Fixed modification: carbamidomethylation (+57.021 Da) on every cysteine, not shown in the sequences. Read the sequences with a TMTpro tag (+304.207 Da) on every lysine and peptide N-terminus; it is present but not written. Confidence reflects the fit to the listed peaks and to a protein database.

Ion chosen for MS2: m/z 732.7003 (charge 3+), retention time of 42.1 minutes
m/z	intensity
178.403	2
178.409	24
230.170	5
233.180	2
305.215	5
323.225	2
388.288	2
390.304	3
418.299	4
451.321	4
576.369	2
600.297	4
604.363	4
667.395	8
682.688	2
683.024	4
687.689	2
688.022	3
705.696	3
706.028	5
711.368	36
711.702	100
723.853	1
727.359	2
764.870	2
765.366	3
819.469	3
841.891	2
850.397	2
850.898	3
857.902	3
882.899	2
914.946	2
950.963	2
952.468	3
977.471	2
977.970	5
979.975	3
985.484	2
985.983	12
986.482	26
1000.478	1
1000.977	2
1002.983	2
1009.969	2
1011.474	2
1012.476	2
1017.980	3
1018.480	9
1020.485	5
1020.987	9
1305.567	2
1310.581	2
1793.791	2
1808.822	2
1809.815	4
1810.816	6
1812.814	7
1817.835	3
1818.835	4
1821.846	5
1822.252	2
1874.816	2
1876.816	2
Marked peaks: no ion series assigned
Peptide: unknown
Precursor neutral mass: 2195.079 Da

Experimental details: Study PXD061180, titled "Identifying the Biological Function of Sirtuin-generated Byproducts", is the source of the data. Taxon: Homo sapiens. Sample conditions: strain: HCT116; material: cell lysate; extract: soluble fraction after 48-58 °C heat gradient; multiplexed treatments: water control, O-acetyl-ADP-ribose, ADP-ribose, nicotinamide, NAD, AMP (1 mM each). Digestion protease: trypsin. For these measurements the instrument was Orbitrap Fusion Lumos and fragmentation was done by HCD.